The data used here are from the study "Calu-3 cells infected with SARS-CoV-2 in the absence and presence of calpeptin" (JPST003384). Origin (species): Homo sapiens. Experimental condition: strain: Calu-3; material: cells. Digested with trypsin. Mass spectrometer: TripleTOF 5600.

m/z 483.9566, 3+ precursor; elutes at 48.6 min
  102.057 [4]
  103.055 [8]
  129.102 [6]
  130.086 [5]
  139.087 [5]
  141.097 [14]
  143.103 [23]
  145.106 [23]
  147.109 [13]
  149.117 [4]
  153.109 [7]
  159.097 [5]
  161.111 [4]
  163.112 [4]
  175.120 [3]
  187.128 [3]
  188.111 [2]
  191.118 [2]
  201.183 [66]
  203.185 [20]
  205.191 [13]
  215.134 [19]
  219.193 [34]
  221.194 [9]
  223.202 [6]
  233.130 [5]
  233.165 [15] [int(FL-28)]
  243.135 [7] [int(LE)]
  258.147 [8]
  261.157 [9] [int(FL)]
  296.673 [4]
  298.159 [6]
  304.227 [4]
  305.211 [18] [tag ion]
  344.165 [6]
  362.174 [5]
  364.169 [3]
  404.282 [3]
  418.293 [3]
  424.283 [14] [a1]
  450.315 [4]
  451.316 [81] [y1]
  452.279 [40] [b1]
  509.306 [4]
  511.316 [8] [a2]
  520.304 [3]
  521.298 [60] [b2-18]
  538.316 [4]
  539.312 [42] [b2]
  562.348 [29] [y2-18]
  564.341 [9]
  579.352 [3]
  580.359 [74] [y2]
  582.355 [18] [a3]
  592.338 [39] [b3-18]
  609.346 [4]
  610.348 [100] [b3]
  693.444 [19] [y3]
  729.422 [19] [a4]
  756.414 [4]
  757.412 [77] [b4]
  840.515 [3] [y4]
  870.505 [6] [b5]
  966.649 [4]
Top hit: (+304.21)-FSAFLEK(+304.21) (0.99)
PTMs: an iTRAQ 8-plex tag on the N-terminus and an iTRAQ 8-plex tag on K7 | Theoretical neutral mass: 1448.8489 Da | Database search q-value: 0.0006 | Protein match: Glycogen phosphorylase, brain form (PYGB, P11216) | Location: 546-552